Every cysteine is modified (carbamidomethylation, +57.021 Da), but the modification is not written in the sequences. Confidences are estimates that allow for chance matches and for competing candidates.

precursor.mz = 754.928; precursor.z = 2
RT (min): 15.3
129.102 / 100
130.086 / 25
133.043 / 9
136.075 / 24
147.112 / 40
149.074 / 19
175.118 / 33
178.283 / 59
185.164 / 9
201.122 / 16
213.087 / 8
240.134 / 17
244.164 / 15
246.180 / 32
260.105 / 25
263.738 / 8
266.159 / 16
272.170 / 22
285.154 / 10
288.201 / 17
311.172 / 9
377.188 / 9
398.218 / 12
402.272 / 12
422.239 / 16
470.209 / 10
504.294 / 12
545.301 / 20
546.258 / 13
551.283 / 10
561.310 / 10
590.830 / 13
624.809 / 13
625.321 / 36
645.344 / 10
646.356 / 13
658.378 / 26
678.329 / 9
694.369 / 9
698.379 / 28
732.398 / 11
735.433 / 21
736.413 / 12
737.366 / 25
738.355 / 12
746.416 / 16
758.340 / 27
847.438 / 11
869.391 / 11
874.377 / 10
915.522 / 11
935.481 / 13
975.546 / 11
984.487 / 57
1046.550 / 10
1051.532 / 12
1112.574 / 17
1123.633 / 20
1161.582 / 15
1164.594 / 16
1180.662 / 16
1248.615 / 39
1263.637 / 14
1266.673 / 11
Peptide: ISQGPYKGYIGVVK
Estimated probability: 99%
Molecular formula: C71H113N17O19
Theoretical neutral mass: 1507.8399 Da
Explained intensity: 34%
Cleavages seen: 9 of 13
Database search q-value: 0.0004
Protein: Transcription elongation factor SPT5 (Supt5h, O55201)
Species: Mus musculus
Order not fixed by the main ion series: P5-K7, G8-I10
Assigned peaks: y1 (147.112) | y2 (246.180) | y4 (402.272) | y7 (735.433) | y10 (1123.633) | y11 (1180.662) | y11^2+ (590.830) | y13^2+ (698.379) | b2 (201.122) | b11 (1164.594) | b12 (1263.637) | y1-18 (129.102) | y1-17 (130.086) | y12-17^2+ (646.356) | b3-18 (311.172) | parent-17^2+ (746.416) | immonium Y (136.075)

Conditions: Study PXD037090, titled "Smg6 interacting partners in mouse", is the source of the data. The sample was taken from Mus musculus. Recorded for this sample: material: chromatoid body from testis; genotype: Smg6 germ-cell conditional knockout (Ngn3-Cre); extract: DDX4 immunoprecipitation (chromatoid body isolation). Proteolysis: trypsin. Which instrument and fragmentation? LTQ Orbitrap Elite and HCD.